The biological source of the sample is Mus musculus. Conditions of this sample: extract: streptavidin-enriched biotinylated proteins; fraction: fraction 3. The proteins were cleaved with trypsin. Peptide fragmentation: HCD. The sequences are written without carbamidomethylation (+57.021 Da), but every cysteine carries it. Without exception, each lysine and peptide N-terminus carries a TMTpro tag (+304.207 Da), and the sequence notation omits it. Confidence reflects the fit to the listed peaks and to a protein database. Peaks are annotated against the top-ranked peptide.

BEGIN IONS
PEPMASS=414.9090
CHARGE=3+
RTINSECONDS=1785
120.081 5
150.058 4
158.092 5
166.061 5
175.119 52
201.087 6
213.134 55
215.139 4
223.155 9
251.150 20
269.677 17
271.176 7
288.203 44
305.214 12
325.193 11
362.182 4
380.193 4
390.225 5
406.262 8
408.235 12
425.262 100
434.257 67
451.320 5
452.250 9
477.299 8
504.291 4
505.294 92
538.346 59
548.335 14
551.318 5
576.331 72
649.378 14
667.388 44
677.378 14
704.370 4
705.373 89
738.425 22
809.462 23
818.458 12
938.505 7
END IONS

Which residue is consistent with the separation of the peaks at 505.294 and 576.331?
The difference is 71.037, which corresponds to alanine (A), residue mass 71.037.

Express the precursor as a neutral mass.
Take the m/z, subtract 1.00728, multiply what remains by 3, and you get 1241.705 Da.

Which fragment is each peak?
y1 (175.119); y2 (288.203); y3 (425.262); y3^2 (213.134); y4 (538.346); y4^2 (269.677); y5 (667.388); y6 (738.425); y7 (809.462); b1 (434.257); b2 (505.294); b3 (576.331); b4 (705.373); b5 (818.458); y1-NH3 (158.092); y2-NH3 (271.176); y3-NH3 (408.235); y5-H2O (649.378); y5-H2O^2 (325.193); a1 (406.262); a2 (477.299); a3 (548.335); a4 (677.378); int(AE) (201.087); int(IH-CO) (223.155); int(IH) (251.150); int(EIH-H2O) (362.182); int(EIH) (380.193); tag ion (305.214)

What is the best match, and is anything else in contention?
1. EAAEIHLR (confidence 99%)

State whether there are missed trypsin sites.
None.

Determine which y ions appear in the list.
y1, y2, y3, y4, y5, y6 and y7.

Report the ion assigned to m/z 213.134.
The ion y3^2 gives the peak at m/z 213.134; it corresponds to the last 3 residues (HLR), charge 2+.